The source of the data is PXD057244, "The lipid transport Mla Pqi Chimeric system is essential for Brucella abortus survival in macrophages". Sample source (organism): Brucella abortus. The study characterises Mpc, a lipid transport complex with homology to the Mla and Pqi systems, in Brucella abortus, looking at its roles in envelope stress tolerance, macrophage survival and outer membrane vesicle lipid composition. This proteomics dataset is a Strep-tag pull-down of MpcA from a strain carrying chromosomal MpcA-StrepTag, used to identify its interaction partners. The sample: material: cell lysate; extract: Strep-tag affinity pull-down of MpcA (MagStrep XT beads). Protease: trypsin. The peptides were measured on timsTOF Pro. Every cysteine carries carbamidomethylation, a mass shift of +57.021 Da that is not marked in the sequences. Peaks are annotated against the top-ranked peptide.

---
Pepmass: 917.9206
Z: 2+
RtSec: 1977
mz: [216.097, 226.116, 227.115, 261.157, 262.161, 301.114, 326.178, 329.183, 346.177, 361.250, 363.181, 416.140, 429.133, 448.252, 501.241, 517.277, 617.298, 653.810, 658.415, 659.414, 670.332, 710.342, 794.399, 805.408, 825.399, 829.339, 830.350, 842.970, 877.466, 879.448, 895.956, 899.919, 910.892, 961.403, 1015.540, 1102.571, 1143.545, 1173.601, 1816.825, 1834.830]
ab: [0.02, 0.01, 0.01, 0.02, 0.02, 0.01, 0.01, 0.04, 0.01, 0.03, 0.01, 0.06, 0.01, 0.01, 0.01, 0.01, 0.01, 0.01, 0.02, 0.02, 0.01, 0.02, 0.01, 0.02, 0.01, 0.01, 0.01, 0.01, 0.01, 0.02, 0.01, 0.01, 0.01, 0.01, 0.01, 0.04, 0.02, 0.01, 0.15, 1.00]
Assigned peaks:
261.157 → y2
1143.545 → y10
653.810 → y11(2+)
710.342 → y12(2+)
301.114 → b3
416.140 → b4
829.339 → b7
1834.830 → parent
Candidate peptides:
* EGNDLYHEMIESGVNK | 90%
Monoisotopic mass: 1833.8203 Da
From protein: ATP synthase subunit beta (atpD, Q57B88)
Position in protein: 235-250
Precursor neutral mass: 1833.827 Da